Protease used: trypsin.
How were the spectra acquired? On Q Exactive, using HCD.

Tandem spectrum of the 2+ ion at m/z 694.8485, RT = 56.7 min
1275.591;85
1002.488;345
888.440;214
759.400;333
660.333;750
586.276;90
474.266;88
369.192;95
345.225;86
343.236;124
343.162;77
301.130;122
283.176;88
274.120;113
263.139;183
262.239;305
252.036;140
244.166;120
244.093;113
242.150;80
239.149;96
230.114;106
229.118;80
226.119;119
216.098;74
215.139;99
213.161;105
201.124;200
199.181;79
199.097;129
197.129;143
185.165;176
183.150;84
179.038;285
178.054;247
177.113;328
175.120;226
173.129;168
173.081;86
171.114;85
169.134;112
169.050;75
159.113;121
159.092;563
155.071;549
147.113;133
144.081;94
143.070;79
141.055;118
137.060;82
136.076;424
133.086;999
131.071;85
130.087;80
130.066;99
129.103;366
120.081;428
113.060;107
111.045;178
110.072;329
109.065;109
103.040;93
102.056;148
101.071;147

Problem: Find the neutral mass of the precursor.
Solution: That works out to 1387.682 Da: (m/z − 1.00728) × 2.

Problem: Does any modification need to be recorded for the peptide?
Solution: Negative.

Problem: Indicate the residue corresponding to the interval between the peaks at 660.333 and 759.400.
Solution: The peaks are 99.067 apart, matching valine (V) with residue mass 99.068.

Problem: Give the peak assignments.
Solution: 175.120 -> y1, 345.225 -> y3, 474.266 -> y4, 660.333 -> y6, 759.400 -> y7, 888.440 -> y8, 1002.488 -> y9, 1275.591 -> y11, 201.124 -> b2, 586.276 -> y5-NH3, 369.192 -> b3-H2O, 173.129 -> a2, 343.162 -> int NEV, 102.056 -> immonium E, 159.092 -> immonium W

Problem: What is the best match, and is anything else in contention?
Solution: ISWNEVGEEAVR
Probability: 99%